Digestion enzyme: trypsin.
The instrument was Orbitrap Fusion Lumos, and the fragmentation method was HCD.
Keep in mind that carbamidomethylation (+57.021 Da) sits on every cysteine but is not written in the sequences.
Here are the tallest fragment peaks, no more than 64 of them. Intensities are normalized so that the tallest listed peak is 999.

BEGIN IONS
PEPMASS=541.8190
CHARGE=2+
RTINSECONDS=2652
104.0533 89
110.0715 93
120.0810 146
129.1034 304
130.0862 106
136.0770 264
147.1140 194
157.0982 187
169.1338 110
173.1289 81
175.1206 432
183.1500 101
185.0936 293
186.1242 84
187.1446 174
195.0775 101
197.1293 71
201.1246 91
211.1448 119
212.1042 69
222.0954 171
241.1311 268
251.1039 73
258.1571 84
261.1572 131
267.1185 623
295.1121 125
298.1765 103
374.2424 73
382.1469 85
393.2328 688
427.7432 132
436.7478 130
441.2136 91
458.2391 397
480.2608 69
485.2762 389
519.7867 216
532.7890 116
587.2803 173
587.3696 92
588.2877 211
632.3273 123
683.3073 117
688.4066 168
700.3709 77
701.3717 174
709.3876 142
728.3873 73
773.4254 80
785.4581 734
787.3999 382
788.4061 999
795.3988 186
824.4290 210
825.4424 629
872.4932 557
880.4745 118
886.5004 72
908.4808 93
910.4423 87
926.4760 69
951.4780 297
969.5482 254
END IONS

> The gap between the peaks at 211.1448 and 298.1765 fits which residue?
The residue mass of serine (S) is 87.0320, which matches the gap of 87.0317.

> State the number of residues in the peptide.
11 amino acid residues.

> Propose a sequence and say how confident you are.
IPSPTGGVINK (99%)

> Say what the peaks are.
y1-H2O at 129.1034 | y1-NH3 at 130.0862 | y1 at 147.1140 | a2 at 183.1500 | b2 at 211.1448 | y2 at 261.1572 | b3 at 298.1765 | y3 at 374.2424 | y8 2+ at 393.2328 | y9-H2O 2+ at 427.7432 | y9 2+ at 436.7478 | y10 2+ at 485.2762 | y7 at 688.4066 | b8 at 709.3876 | y8 at 785.4581 | y9 at 872.4932 | y10 at 969.5482

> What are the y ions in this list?
y1, y2, y3, y7, y8, y9 and y10.

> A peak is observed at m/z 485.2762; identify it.
m/z: 485.2762 | Ion: y10 2+ | Description: the last 10 residues (PSPTGGVINK), charge 2+